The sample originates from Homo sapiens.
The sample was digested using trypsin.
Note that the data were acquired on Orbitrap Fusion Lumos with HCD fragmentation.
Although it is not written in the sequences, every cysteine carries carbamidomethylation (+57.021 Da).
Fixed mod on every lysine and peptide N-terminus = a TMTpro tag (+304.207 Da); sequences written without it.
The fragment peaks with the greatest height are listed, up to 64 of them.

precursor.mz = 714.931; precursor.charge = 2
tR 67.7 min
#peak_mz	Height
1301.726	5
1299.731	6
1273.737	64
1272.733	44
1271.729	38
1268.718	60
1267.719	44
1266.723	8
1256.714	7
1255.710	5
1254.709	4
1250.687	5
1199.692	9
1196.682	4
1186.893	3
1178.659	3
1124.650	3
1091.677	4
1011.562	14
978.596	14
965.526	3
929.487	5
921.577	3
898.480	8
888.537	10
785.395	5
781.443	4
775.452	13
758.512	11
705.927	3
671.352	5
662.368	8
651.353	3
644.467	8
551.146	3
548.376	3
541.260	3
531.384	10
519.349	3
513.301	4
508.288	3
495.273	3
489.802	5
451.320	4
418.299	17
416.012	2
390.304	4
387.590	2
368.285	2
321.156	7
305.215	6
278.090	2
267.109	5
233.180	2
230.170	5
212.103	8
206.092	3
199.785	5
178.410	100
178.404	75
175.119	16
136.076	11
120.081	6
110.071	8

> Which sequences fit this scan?
LLLNYGLYR - almost certain, 99%

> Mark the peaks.
136.076 Y immonium, 175.119 y1, 305.215 whole tag, 321.156 y2-NH3, 390.304 a1, 418.299 b1, 508.288 y4, 531.384 b2, 644.467 b3, 671.352 y5, 705.927 precursor-H2O++, 758.512 b4, 785.395 y6, 898.480 y7, 921.577 b5, 978.596 b6, 1011.562 y8, 1091.677 b7

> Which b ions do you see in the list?
b1, b2, b3, b4, b5, b6 and b7.